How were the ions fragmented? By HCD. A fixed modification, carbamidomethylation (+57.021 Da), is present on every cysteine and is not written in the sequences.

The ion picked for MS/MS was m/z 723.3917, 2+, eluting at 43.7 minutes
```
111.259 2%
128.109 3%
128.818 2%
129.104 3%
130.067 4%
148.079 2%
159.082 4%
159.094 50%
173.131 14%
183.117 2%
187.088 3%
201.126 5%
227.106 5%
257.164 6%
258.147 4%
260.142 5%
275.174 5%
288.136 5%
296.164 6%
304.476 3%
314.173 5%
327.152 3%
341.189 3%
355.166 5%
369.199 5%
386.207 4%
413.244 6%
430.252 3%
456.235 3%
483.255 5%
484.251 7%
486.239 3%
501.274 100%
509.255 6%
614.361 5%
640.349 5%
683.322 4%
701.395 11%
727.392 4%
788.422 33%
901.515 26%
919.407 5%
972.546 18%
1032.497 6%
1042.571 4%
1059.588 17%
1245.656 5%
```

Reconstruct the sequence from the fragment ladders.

The precursor ion (m/z 723.3917, charge 2+) has a neutral mass of 1444.769 Da.

y ladder, read from the C-terminal end, beginning with water plus a proton (19.018):
y2 275.174: +256.156 = possibly K + Q
y4 501.274: +226.100 = possibly E + P
y5 614.361: +113.087 = L/I
y6 701.395: +87.034 = S
y7 788.422: +87.027 = S
y8 901.515: +113.093 = L/I
y9 972.546: +71.031 = A
y10 1059.588: +87.042 = S
y11 1245.656: +186.068 = W
Subtracting the last y ion from MH+: 200.12 = possibly L/I + S, or T + V

Reading from the N-terminal end, the b series starts at a proton (1.007):
b2 201.126: +200.119 = possibly L/I + S, or T + V
b? 1042.571: +841.445 = an unread stretch
From the last b ion to the whole peptide (MH+ - H2O): 385.19 = an unread stretch

Across the two ladders, b 1042.571 to the complement of y 501.274: 97.06 = P
Across the two ladders, b 1042.571 to the complement of y 275.174: 129.04 = E

Result: (200.119 Da)WSALSSLPE(256.156 Da), incomplete where a mass is shown. I and L are not distinguished.

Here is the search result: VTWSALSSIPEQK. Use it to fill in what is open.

Gap 200.119 -> VT (200.116)
Gap 256.156 -> QK (256.154)
The whole peptide comes to 1444.756 Da, against 1444.769 measured.

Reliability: confident
Fragment assignments: y1-H2O (129.104); immonium W (159.094); a2 (173.131); b2-H2O (183.117); b2 (201.126); PE internal (227.106); y2-H2O (257.164); y2-NH3 (258.147); TW-CO internal (260.142); y2 (275.174); TW internal (288.136); PEQ internal (355.166); b3-H2O (369.199); y3-H2O (386.207); b4-H2O (456.235); y4-H2O (483.255); y4-NH3 (484.251); y4 (501.274); y5 (614.361); b6-H2O (640.349); y6 (701.395); b7-H2O (727.392); y7 (788.422); y8 (901.515); y9 (972.546); b10 (1042.571); y10 (1059.588); y11 (1245.656)